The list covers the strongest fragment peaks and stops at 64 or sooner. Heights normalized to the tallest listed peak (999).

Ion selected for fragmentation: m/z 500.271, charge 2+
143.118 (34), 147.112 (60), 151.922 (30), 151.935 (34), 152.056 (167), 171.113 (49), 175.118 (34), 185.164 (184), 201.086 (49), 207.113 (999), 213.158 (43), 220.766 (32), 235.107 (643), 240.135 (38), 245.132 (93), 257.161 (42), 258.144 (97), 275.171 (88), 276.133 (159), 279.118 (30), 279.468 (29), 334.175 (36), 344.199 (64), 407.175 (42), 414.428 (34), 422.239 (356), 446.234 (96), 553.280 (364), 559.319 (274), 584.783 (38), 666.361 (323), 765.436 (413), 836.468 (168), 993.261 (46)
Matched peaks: y1 147.112, y2 275.171, y3 422.239, y4 553.280, y5 666.361, y6 765.436, y7 836.468, b2 235.107, b3 334.175, y2-H2O 257.161, y2-NH3 258.144, a2 207.113, int AV-CO 143.118, int AV 171.113, int VL-CO 185.164, int VL 213.158, int LM 245.132, int FQ 276.133, int MF 279.118, int VLM 344.199, int MFQ 407.175
First choice: YAVLMFQK
Match confidence: 99%
Could also be: n/a
Calculated monoisotopic mass: 998.5259 Da
Explained intensity: 83%
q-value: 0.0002
Protein match: Probable dimethyladenosine transferase (E02H1.1, Q09522)
Residues the ladder does not order: none

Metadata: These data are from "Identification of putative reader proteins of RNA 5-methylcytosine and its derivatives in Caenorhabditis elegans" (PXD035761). The sample was prepared from Caenorhabditis elegans. The sample: material: whole worm lysate, RNA bait pulldown; time: gravid adult; medium: NGM plates with E. coli HB101. The proteins underwent trypsin digestion. Mass spectrometer: Q Exactive. The peak lists were processed by MaxQuant, which moves fragments of known charge to their 1+ m/z.